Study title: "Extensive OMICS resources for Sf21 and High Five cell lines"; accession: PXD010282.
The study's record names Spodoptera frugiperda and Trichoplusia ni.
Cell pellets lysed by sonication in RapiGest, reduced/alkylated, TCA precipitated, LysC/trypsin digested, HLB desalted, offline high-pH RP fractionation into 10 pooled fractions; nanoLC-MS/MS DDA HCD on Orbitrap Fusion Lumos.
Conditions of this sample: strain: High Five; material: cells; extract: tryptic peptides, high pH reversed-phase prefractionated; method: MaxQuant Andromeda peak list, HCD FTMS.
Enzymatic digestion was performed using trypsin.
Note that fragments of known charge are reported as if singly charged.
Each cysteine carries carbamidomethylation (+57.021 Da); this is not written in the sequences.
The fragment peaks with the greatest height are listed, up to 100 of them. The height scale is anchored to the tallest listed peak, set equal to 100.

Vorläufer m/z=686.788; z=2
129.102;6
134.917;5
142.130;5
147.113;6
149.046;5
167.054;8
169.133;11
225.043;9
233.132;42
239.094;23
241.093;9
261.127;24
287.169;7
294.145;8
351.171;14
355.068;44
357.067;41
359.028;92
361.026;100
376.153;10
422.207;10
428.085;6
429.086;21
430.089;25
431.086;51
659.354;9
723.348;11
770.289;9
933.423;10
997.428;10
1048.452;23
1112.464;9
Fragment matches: y1 = 147.113; y2 = 294.145; y3 = 351.171; y4 = 422.207; y7 = 723.348; y9 = 997.428; y10 = 1112.464; b2 = 261.127; b3 = 376.153; y1-H2O = 129.102; y3-CH4SO = 287.169; y7-CH4SO = 659.354; y9-CH4SO = 933.423; y10-CH4SO = 1048.452; a2 = 233.132
Top candidate: M(ox)LDNCGPFAGM(ox)K - 0.99
Chemical formula: C56H89N15O19S3; Theoretical neutral mass: 1371.5621 Da; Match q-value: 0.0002; Protein: Valine--tRNA ligase (LOC113491923, A0A7E5V9I1); Position in protein: 406-417; Residues the ladder does not order: M1-L2, N4-C5, G6-F8